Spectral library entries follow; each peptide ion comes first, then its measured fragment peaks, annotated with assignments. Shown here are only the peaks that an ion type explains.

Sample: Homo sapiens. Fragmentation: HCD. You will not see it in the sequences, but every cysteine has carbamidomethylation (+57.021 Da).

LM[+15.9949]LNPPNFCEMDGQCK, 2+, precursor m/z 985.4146
101.07 13 immonium Q
120.08 9 immonium F
129.10 10 y1-H2O
133.04 4 immonium C(cam)
147.11 7 y1
186.09 3 int(GQ)
197.13 8 b2-CH4SO
261.13 66 b2
307.14 10 y2
310.21 3 b3-CH4SO
374.21 13 b3
375.17 12 int(M[+15.9949]LN)
460.26 3 a4
488.25 15 b4
492.22 13 y4
607.25 7 y5
693.27 3 y11++
733.28 3 y12-NH3++
738.29 4 y6
741.79 82 y12++
867.33 7 y7
1027.36 10 y8
1174.43 9 y9
1288.47 12 y10
1385.53 29 y11
1464.57 10 y12-H2O
1465.56 10 y12-NH3
1482.58 100 y12
Assignment confidence: high, 90%

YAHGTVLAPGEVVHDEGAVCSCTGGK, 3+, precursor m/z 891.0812
110.07 72 immonium H
129.10 7 y1-H2O
147.11 6 y1
195.09 19 int(HG)
204.13 7 y2
209.10 6 int(AH)
261.16 14 y3
284.12 13 int(PGE)
354.16 12 b3-H2O
362.20 16 y4
372.17 43 b3
383.19 12 int(PGEV)
429.19 13 b4
482.26 7 int(PGEVV)
512.23 9 b5-H2O
522.23 6 y5
530.24 18 b5
601.31 6 a6
609.27 18 y6
611.29 11 b6-H2O
629.30 22 b6
689.28 44 y13++
724.38 6 b7-H2O
738.81 11 y14++
742.39 20 b7
769.30 28 y7
795.41 7 b8-H2O
813.05 50 y24+++
813.43 21 b8
868.37 13 y8
885.08 24 p-H2O+++
902.44 9 b18++
920.90 7 y18-H2O++
929.91 100 y18++
939.40 9 y9
965.42 39 y19++
996.42 28 y10
1021.97 24 y20++
1071.50 21 y21++
1096.54 17 b11
1107.45 6 y11-H2O
1122.03 17 y22++
1125.47 27 y11
1141.54 7 y23-H2O++
1150.54 29 y23++
1195.62 13 b12
1240.50 49 y12
1294.69 14 b13
1377.55 51 y13
1476.62 16 y14
1858.81 12 y18
Assignment confidence: very high, 99%

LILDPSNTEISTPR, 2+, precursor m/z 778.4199
185.09 4 int(PS)
199.18 68 a2
201.12 4 int(IS)
227.18 58 b2
229.12 2 int(LD)
272.17 8 y2
340.26 6 b3
342.20 7 int(ILD)
373.22 2 y3
400.19 2 int(PSNT)
455.29 12 b4
460.25 9 y4
542.27 5 y10-H2O++
542.77 8 y10-NH3++
551.28 59 y10++
573.34 8 y5
608.80 8 y11++
702.38 6 y6
803.43 8 y7
917.48 8 y8
1004.50 12 y9
1083.54 2 y10-H2O
1101.55 100 y10
1216.58 26 y11
1329.67 24 y12
Assignment confidence: very high, 99%